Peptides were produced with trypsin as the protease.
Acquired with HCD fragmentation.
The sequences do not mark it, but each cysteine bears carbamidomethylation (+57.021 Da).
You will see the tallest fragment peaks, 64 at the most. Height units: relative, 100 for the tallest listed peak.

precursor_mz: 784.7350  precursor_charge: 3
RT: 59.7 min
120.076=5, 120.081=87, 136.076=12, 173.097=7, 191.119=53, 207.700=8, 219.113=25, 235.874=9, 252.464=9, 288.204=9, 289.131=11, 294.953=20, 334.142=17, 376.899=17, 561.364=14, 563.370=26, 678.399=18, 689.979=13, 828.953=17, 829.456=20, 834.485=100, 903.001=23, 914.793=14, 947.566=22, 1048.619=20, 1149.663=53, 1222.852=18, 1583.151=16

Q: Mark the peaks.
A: 834.485 = y7 | 120.081 = imm. F | 191.119 = a2 | 1149.663 = y10 | 563.370 = y4 | 219.113 = b2 | 947.566 = y8 | 1048.619 = y9 | 829.456 = y15²⁺ 13C | 678.399 = y5 | 828.953 = y15²⁺ | 334.142 = b3 | 136.076 = imm. Y | 288.204 = y2

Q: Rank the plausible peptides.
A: FADNTFSGSYITTIGVDFKIR
Match confidence: firm
Close rivals: none close

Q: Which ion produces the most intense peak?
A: m/z 834.485 is y7: the last 7 residues (GVDFKIR), charge 1+.

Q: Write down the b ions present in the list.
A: b2 and b3.

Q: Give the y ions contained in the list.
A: y2, y4, y5, y7, y8, y9, y10 and y15.